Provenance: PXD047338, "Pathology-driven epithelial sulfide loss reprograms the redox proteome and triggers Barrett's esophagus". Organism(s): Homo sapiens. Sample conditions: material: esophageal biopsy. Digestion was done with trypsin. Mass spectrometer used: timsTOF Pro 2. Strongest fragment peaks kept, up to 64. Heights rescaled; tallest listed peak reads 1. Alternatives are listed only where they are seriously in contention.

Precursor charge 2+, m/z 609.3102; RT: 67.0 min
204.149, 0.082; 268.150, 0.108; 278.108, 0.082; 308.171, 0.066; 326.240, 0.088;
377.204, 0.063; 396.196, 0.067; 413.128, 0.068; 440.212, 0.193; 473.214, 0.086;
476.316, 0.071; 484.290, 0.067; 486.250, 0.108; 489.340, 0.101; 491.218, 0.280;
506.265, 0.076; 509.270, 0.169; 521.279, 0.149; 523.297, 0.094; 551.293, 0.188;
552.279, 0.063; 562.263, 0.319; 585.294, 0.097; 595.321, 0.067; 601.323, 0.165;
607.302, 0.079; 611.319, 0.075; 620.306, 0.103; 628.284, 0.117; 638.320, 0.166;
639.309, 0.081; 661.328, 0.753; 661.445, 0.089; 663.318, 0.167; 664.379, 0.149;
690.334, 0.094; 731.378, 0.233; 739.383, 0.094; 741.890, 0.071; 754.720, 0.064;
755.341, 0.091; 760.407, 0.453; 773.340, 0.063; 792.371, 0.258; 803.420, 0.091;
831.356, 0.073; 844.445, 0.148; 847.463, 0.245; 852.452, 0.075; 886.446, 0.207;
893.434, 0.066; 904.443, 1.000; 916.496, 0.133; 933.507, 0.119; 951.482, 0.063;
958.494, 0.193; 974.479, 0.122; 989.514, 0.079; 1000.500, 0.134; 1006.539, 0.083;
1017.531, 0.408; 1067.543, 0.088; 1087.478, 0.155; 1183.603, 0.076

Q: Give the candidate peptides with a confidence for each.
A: EALGSVVAHSTF
Conf.: 99%
Other candidates: none in contention

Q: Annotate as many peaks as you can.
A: y4 491.218, y5 562.263, y6 661.328, y7 760.407, y9 904.443, y10 1017.531, y10^2+ 509.270, b10 951.482, y4-H2O 473.214, y9-H2O 886.446, b5-H2O 440.212, internal-VAH 308.171